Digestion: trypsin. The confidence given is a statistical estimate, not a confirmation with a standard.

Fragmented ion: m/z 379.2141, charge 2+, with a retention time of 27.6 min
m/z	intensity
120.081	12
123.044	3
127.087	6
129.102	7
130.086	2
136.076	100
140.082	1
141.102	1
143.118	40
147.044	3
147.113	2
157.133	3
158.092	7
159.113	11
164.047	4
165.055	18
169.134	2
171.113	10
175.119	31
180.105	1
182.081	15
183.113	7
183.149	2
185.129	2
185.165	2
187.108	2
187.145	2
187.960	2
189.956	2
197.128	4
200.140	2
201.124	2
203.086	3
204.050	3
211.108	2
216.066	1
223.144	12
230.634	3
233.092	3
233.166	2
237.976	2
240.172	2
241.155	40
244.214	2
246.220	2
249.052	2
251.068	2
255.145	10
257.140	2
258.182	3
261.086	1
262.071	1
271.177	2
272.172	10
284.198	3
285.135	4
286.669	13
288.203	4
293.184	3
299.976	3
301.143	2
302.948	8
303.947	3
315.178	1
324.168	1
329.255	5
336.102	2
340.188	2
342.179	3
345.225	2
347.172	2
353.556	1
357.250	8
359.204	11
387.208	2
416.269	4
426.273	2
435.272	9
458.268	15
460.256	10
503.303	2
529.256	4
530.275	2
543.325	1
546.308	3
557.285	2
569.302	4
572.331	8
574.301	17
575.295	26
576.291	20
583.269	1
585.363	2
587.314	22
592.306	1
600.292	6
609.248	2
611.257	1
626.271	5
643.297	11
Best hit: GLEVSPR
Estimated confidence: 0.99
Modifications: none
Molecular formula: C32H56N10O11
Monoisotopic mass: 756.4130 Da
Precursor error: +0.8 ppm
Matched intensity: 24%
Bonds covered: 5 of 6
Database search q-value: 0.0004
Taxon: Salpingoeca rosetta
Measured neutral mass: 756.414 Da
Ions assigned:
- a2, 143.118
- y1-NH3, 158.092
- b2, 171.113
- y1, 175.119
- y2-NH3, 255.145
- y2, 272.172
- y3-NH3, 342.179
- y3, 359.204
- y4, 458.268
- y5-H2O, 569.302
- y5, 587.314